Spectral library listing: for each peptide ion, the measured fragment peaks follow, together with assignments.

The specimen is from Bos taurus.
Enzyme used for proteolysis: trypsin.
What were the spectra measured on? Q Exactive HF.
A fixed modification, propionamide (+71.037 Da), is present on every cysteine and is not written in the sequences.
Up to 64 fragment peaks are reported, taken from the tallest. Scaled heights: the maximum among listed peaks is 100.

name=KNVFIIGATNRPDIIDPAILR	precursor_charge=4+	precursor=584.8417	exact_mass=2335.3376
> (169.097,9%) [PA internal]
> (175.119,20%) [y1]
> (183.113,6%)
> (183.149,5%)
> (201.123,15%) [DI-28 internal]
> (226.119,5%) [b2-17]
> (229.117,7%) [DI internal]
> (233.163,6%)
> (258.144,4%)
> (282.182,5%) [PAI internal]
> (285.193,27%) [y5(2+)]
> (288.204,5%) [y2]
> (289.057,5%)
> (303.574,9%)
> (324.194,6%)
> (332.193,7%)
> (401.287,12%) [y3]
> (459.807,5%)
> (472.253,8%) [b4-17]
> (472.323,17%) [y4]
> (489.280,15%) [b4]
> (515.247,11%)
> (526.945,5%)
> (543.612,7%)
> (552.947,10%)
> (553.282,12%)
> (557.271,6%)
> (569.377,100%) [y5]
> (570.286,7%)
> (570.612,8%)
> (575.781,6%)
> (578.947,9%)
> (593.308,6%)
> (602.365,44%) [b5]
> (613.988,5%)
> (619.982,5%)
> (622.974,13%)
> (647.337,5%)
> (684.403,18%) [y6]
> (712.341,13%)
> (713.897,21%) [b13(2+)]
> (715.446,7%) [b6]
> (740.370,11%)
> (747.924,6%)
> (748.411,6%)
> (770.435,8%) [b14(2+)]
> (782.943,9%) [y14(2+)]
> (802.956,5%)
> (811.452,34%) [y15(2+)]
> (825.426,9%)
> (868.495,6%)
> (869.411,14%)
> (925.478,5%)
> (938.505,6%)
> (1053.539,26%)
//
Conf.: 99%